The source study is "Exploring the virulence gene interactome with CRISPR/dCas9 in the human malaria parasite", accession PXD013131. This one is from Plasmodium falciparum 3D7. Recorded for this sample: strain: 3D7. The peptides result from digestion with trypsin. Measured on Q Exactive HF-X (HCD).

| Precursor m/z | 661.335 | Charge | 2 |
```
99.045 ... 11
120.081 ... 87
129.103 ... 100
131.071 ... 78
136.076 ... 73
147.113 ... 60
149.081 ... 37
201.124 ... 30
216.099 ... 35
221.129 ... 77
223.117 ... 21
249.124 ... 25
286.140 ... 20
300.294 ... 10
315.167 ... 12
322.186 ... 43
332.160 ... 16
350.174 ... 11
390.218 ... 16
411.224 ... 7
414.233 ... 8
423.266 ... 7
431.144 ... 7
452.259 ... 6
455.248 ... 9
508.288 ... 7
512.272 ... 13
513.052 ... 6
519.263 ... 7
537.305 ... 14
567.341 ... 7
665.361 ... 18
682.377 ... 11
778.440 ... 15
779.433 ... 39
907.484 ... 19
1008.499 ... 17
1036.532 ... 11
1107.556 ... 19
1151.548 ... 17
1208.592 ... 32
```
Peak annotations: 129.103 is y(1)-18; 136.076 is Imm-Y; 147.113 is y(1); 286.140 is b(3); 423.266 is y(3); 431.144 is internal GDEE; 537.305 is y(4); 665.361 is y(5); 778.440 is y(6); 907.484 is y(7); 1036.532 is y(8); 1151.548 is y(9); 1208.592 is y(10)
Likeliest peptide: IGDEEIQNYLK
P(correct): 0.99
Molecular formula: C58H92N14O21
Monoisotopic mass: 1320.6561 Da
Cleavages seen: 9 of 10
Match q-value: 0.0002
Protein match: Protein GCN20 (PF3D7_1121700, Q8IIE9)
Location: 15-25
Order not fixed by the main ion series: Y9-L10
Likely interfering peptide: TFTVTEKPEVIDASELTPAVTTYK (4+, m/z 660.85): 249.124 is b(2); 350.174 is b(3); 411.224 is y(3); 512.272 is y(4); 682.377 is y(6); 779.433 is y(7)